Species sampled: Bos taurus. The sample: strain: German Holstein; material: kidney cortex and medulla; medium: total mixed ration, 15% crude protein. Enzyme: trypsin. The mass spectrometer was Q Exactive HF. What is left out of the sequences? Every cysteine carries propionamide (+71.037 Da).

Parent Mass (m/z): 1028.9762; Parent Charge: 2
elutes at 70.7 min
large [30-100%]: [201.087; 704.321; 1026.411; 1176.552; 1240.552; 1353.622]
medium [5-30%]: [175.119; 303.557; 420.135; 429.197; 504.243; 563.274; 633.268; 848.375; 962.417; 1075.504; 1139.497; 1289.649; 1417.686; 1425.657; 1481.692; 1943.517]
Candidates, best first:
  AELDFGAITLNSM(ox)DATSER: 99%
Molecular formula: C85H137N23O34S; Intensity explained: 80%; Backbone bonds with an ion: 9 of 18; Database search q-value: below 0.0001; From protein: Argininosuccinate lyase (ASL, Q3SZJ0); Protein positions: 218-236; Taxon: Bos taurus; Neutral mass: 2055.938 Da; Order not shown by the fragments: A1-E2, L3-D4, G6-A7, N11-D14, A15-E18
Identified fragments: 1240.552 is y11, 201.087 is b2, 1026.411 is y9, 704.321 is b7, 1176.552 is y11-CH4SO, 1353.622 is y12, 1139.497 is y10, 962.417 is y9-CH4SO, 1481.692 is y14, 1417.686 is y14-CH4SO, 1075.504 is y10-CH4SO, 848.375 is y8-CH4SO, 563.274 is y5, 175.119 is y1, 429.197 is b4